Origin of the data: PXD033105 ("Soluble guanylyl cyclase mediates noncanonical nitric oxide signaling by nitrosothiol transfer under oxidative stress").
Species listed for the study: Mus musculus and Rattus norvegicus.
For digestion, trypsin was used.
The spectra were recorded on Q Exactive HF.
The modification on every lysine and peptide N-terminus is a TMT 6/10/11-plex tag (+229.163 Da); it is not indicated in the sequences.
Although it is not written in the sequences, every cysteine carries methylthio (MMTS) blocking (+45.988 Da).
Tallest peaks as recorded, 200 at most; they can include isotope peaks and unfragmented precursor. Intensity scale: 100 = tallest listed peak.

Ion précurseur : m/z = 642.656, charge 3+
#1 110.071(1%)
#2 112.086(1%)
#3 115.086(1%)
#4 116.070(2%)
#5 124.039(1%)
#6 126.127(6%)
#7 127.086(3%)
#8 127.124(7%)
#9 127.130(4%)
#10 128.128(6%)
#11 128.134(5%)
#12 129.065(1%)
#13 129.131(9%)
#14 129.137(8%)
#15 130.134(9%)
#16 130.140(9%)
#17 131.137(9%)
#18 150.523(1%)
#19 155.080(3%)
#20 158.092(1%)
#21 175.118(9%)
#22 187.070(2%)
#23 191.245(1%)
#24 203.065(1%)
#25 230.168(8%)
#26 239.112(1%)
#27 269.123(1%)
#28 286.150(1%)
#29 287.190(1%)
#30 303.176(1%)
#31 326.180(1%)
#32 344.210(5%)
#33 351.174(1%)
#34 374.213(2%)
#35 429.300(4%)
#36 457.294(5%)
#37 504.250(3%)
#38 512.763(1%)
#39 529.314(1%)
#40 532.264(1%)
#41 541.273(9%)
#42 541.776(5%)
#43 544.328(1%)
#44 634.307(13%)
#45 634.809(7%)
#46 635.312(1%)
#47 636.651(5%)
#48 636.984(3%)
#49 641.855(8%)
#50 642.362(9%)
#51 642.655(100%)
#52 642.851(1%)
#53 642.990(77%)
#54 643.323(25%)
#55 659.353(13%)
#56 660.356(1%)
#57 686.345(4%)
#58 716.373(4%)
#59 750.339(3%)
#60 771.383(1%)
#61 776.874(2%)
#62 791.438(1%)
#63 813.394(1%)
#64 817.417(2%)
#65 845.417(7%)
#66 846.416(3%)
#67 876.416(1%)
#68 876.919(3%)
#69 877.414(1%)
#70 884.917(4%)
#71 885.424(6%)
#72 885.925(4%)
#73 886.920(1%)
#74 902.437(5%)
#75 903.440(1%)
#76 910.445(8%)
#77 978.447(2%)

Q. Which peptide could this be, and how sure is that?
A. GGLSDGEGPPGGRGEAQR 0.99

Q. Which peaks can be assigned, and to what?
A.
642.655  p+++
642.990  p+++ isotope
643.323  p+++ 2nd isotope
634.307  y13++
659.353  b5
541.273  y11++
131.137  reporter ion
130.134  reporter ion
130.140  reporter ion
129.131  reporter ion
175.118  y1
129.137  reporter ion
230.168  cleaved tag
910.445  y9-NH3
127.124  reporter ion
845.417  b7
634.809  y13++ isotope
126.127  reporter ion
128.128  reporter ion
902.437  b8
128.134  reporter ion
541.776  y11++ isotope
344.210  b2
636.651  p-H2O+++
457.294  b3
127.130  reporter ion
429.300  a3
716.373  b6
155.080  internal GP
504.250  y10-NH3++
127.086  internal GP-CO
846.416  b7 isotope
636.984  p-H2O+++ isotope
187.070  internal GE
776.874  b15++
374.213  y3
817.417  a7
813.394  y8-NH3
660.356  b5 isotope
876.416  b17++
903.440  b8 isotope
286.150  y2-NH3
532.264  y11-H2O++
203.065  internal SD
512.763  y10++
544.328  b4
158.092  y1-NH3
635.312  y13++ 2nd isotope
287.190  b1
112.086  imm R-NH3
303.176  y2